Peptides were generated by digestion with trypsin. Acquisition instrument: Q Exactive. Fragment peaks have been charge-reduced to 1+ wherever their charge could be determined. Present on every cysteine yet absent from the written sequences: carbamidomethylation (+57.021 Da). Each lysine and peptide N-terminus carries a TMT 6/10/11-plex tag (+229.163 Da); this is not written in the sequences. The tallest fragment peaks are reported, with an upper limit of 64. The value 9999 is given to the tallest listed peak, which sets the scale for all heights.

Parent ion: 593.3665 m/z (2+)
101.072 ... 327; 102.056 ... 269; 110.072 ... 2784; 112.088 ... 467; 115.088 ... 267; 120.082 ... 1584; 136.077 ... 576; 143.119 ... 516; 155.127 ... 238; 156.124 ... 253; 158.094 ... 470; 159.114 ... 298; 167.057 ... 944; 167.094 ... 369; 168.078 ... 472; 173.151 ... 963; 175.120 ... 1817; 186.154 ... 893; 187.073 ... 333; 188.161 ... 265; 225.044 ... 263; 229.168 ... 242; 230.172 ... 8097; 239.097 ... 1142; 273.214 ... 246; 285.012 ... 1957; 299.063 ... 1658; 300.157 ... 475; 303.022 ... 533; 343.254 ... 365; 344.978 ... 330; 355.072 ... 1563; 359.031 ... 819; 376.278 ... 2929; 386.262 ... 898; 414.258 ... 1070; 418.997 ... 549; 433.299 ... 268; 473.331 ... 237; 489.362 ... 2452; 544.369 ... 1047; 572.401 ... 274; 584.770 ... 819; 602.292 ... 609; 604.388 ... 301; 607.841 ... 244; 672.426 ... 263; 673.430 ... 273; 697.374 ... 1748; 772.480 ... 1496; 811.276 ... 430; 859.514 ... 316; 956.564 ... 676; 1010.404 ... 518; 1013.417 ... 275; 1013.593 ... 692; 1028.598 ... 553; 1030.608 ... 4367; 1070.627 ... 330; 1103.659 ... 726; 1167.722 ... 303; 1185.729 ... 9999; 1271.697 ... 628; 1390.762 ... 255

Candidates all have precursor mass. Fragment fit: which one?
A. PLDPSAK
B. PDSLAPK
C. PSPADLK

C - PSPADLK.

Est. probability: 98%
Peak assignments:
m/z 1185.729: precursor
m/z 230.172: whole tag
m/z 376.278: y1
m/z 489.362: y2
m/z 697.374: b5
m/z 772.480: y5
m/z 414.258: b2
m/z 386.262: a2
m/z 859.514: y6
m/z 604.388: y3